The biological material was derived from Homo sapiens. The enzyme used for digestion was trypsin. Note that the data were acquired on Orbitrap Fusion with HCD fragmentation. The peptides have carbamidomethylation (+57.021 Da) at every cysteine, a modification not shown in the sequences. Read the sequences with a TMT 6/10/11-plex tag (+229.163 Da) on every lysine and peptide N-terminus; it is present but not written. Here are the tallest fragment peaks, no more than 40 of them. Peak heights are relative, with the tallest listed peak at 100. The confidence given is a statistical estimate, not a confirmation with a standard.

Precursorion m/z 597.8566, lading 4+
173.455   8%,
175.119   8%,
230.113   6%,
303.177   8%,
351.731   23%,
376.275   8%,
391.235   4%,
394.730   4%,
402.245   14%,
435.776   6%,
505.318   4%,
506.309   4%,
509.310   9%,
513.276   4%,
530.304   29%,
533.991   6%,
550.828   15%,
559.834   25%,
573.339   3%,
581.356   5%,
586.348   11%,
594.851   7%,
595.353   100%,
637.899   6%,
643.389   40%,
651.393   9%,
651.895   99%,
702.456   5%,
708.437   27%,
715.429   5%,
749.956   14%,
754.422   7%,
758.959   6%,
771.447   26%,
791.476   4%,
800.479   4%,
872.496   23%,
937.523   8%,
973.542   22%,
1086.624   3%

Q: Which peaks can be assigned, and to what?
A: 175.119 -> y1 +R | 303.177 -> y2 +Q | 402.245 -> y3 +V | 530.304 -> y4 +Q | 643.389 -> y5 +L | 771.447 -> y6 +Q | 872.496 -> y7 +T | 973.542 -> y8 +T | 1086.624 -> y9 +L | 702.456 -> b2 +KD | 351.731 -> b2^2 | 435.776 -> b4^2 +PA | 509.310 -> b5^2 +F | 559.834 -> b6^2 +T | 595.353 -> b7^2 +A | 651.895 -> b8^2 +L | 708.437 -> b9^2 +L | 758.959 -> b10^2 +T | 513.276 -> y4-NH3 | 754.422 -> y6-NH3 | 550.828 -> b6-H2O^2 | 586.348 -> b7-H2O^2 | 749.956 -> b10-H2O^2 | 800.479 -> b11-H2O^2 | 230.113 -> int. TQ

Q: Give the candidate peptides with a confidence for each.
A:
1) KDPAFTALLTTQLQVQR (confident, 99%)

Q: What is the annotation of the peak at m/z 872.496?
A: m/z 872.496 = y7; the last 7 residues (TQLQVQR), charge 1+.

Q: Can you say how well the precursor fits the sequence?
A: The calculated m/z equals 597.8558; accordingly, the error equals +1.3 ppm.

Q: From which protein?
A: Cysteine-rich secretory protein 2 (CRISP2, P16562), residues 22 to 38.

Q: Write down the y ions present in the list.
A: y1, y2, y3, y4, y5, y6, y7, y8 and y9.